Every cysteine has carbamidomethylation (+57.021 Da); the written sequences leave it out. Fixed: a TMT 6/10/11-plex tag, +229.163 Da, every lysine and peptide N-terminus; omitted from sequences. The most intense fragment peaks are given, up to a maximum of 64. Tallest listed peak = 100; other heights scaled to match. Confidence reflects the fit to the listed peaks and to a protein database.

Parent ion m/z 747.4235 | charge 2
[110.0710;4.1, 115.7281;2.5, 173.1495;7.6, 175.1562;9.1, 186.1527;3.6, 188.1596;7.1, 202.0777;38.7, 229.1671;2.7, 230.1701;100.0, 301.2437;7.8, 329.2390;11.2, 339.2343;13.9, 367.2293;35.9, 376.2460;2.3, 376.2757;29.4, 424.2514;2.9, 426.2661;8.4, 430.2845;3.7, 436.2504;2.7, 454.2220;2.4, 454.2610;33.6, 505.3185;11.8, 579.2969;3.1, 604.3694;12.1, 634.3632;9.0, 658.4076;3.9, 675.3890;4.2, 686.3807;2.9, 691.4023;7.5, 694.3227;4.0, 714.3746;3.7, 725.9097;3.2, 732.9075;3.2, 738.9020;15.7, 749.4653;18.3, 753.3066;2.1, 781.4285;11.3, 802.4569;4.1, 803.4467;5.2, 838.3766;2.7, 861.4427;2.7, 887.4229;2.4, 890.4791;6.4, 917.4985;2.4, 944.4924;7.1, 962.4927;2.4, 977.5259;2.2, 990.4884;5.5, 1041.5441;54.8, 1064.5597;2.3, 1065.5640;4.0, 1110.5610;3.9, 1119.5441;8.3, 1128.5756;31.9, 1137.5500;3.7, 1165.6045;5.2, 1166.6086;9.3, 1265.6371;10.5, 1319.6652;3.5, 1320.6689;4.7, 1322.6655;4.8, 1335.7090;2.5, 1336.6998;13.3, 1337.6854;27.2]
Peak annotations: 376.2757 y1; 604.3694 y3; 691.4023 y4; 977.5259 y7; 1064.5597 y8; 1165.6045 y9; 329.2390 b1; 430.2845 b2; 675.3890 b5; 803.4467 b6; 890.4791 b7; 301.2437 a1; 230.1701 whole tag
Call: VTSGTQSPMK
Probability: 99%
PTMs: only the fixed ones; Elemental formula: C58[13C]8H114N14[15N]2O20S; Error: -0.0 ppm; Matched intensity: 29%; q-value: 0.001; Neutral mass: 1492.832 Da

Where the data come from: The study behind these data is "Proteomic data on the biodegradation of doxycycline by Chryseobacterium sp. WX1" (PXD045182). Organism: Chryseobacterium sp. P567. The sample: strain: WX1; material: cells; time: 24 h; medium: doxycycline degradation medium. Protein digestion was performed with trypsin. MS/MS on Orbitrap Exploris 480, fragmentation by HCD.